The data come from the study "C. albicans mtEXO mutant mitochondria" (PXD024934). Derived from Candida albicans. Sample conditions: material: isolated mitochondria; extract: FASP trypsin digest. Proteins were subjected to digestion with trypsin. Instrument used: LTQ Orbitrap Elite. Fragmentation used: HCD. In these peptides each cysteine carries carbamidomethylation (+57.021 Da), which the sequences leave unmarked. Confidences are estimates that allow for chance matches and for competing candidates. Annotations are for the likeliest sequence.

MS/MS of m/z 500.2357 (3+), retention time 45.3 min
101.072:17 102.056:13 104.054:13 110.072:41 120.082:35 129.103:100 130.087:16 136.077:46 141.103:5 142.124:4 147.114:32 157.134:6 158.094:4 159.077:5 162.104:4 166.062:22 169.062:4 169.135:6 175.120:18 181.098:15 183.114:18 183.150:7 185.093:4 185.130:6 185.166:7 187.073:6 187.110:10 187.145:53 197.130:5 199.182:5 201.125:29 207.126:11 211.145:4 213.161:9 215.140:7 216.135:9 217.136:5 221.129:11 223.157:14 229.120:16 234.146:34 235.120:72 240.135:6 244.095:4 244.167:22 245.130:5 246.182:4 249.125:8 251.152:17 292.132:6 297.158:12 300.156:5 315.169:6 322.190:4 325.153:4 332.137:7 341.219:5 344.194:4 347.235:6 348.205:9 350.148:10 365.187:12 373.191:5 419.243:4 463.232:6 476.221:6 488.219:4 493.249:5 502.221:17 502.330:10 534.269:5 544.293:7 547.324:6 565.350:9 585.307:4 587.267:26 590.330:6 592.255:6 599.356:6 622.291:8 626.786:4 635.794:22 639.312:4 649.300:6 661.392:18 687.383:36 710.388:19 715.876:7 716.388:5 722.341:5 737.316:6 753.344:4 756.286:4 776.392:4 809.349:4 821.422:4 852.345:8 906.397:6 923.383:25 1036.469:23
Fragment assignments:
mz,ion
101.072,immonium Q
102.056,immonium E
104.054,immonium M
110.072,immonium H
129.103,y1-H2O
130.087,y1-NH3
147.114,y1
201.125,a2
216.135,y2-H2O
229.120,b2
234.146,y2
300.156,LAD internal
322.190,HLA internal
348.205,PHL internal
350.148,DPH internal
365.187,y3
419.243,PHLA internal
463.232,b4
476.221,y4-NH3
493.249,y4
534.269,PHLAD internal
587.267,y10++
622.291,y5
626.786,y11-H2O++
635.794,y11++
649.300,PHLADD internal
737.316,y6
852.345,y7
923.383,y8
1036.469,y9
Peptide matches:
* IDPHLADDEQMSK, near certain, 99%
Molecular formula: C62H99N17O24S
Calculated monoisotopic mass: 1497.6770 Da
Matched intensity: 41%
Bonds covered: 11 of 12
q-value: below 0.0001
Protein match: acetyl-CoA C-acyltransferase (POT1, A0A1D8PRL6)
Position in protein: 155-167
Taxon: Candida albicans